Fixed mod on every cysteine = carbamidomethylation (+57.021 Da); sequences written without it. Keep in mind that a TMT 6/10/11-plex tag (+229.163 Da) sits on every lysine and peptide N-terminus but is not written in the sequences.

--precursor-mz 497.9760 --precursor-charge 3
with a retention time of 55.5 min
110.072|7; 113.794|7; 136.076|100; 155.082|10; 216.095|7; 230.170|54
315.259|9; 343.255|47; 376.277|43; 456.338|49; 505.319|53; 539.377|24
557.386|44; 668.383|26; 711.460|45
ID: ILTPGLYEK (0.99)
Bond coverage: 7 of 8
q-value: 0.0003
Taxon: Danio rerio
Neutral mass: 1490.906 Da
Order not fixed by the main ion series: P4-G5
Ion assignments: 136.08 Imm-Y, 230.17 whole tag, 505.32 y2, 456.34 b2, 343.26 b1, 711.46 b5, 557.39 b3, 376.28 y1, 668.38 y3, 539.38 b3-H2O, 155.08 int. PG, 315.26 a1

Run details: Species of origin: Danio rerio. Sample conditions: material: testis; time: 21 days exposure. The peptides come from proteins digested with trypsin. Mass spectrometer used: Q Exactive.